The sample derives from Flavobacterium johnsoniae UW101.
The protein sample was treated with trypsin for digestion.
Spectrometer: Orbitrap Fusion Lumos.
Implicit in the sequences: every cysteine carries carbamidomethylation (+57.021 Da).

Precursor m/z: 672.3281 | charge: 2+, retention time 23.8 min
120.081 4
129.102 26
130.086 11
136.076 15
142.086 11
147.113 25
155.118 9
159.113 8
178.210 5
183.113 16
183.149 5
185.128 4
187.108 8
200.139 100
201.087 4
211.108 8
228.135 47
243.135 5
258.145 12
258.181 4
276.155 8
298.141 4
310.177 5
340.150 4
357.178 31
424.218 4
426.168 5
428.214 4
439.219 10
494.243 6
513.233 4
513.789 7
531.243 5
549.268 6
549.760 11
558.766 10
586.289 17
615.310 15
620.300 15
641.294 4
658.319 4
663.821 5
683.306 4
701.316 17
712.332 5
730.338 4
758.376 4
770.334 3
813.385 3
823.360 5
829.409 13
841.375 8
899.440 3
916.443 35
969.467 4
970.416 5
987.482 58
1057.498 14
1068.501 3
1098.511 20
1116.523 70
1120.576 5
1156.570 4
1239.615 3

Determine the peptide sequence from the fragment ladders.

The uncharged mass of the precursor at m/z 672.3281 (2+) is 1342.642 Da.

y ladder, read from the C-terminal end, beginning with water plus a proton (19.018):
y1 147.113: +128.095 = K
y2 276.155: +129.042 = E
y3 439.219: +163.064 = Y
y4 586.289: +147.070 = F
y5 701.316: +115.027 = D
y6 829.409: +128.093 = K
y7 916.443: +87.034 = S
y8 987.482: +71.039 = A
y9 1116.523: +129.041 = E
Remaining mass between the last y ion and MH+: 227.13 = perhaps A + R, or L/I + N, or Q + V (order unknown)

Start at 1.007 (a proton) and follow the b series from the N-terminus:
b2 228.135: +227.128 = perhaps A + R, or L/I + N, or Q + V (order unknown)
b3 357.178: +129.043 = E
b4 428.214: +71.036 = A
b 758.376: +330.162 = an unread stretch
b 1068.501: +310.125 = perhaps F + Y (order unknown)
What remains between the final b ion and the whole peptide (MH+, less water)? 257.14 = perhaps E + K, or R + T (order unknown)

These singly charged ions give only part of the sequence: <gap 227.128>EASKDFYEK.

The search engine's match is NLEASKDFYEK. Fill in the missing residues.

227.128 = NL (calculated 227.127)
Total: 1342.640 Da calculated, 1342.642 Da from the precursor.

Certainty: confident
Matched peaks: 147.11 is y1, 276.16 is y2, 439.22 is y3, 586.29 is y4, 701.32 is y5, 829.41 is y6, 916.44 is y7, 987.48 is y8, 494.24 is y8^2+, 1116.52 is y9, 558.77 is y9^2+, 615.31 is y10^2+, 228.14 is b2, 357.18 is b3, 428.21 is b4, 758.38 is b7, 1068.50 is b9, 129.10 is y1-H2O, 130.09 is y1-NH3, 258.15 is y2-H2O, 683.31 is y5-H2O, 969.47 is y8-H2O, 1098.51 is y9-H2O, 549.76 is y9-H2O^2+, 211.11 is b2-NH3, 340.15 is b3-NH3, 200.14 is a2, 663.82 is precursor-NH3^2+, 201.09 is int(EA), 243.14 is int(LE), 426.17 is int(DFY), 120.08 is imm. F, 136.08 is imm. Y